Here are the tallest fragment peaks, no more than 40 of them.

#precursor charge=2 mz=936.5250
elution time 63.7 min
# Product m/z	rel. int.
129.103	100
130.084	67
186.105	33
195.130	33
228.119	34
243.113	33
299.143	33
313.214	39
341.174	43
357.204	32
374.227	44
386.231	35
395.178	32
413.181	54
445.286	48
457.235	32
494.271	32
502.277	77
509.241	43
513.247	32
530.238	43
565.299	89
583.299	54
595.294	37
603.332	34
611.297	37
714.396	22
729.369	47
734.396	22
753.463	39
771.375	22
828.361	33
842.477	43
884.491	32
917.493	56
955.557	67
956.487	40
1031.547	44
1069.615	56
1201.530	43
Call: KLATEEGILGGISTGANIK, probability 0.60
Peaks accounted for:
| m/z | ion |
|---|---|
| 129.103 | y(1)-H2O |
| 130.084 | y(1)-NH3 |
| 955.557 | b(9) |
| 917.493 | y(10) |
| 1069.615 | b(11) |
| 445.286 | y(4) |
| 729.369 | b(7) |
| 842.477 | b(8) |
| 714.396 | b(15)++ |

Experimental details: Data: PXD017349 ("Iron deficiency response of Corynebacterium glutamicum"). Derived from Corynebacterium glutamicum ATCC 13032. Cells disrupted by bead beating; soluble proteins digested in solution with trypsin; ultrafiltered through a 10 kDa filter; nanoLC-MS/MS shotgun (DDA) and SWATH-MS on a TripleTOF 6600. The sample: strain: ATCC 13032; genotype: wild type; material: cells; medium: glucose minimal medium; time: late exponential phase; treatment: regular iron; dose: 36 µM iron. The protease used was trypsin. The measurements were made on TripleTOF 6600.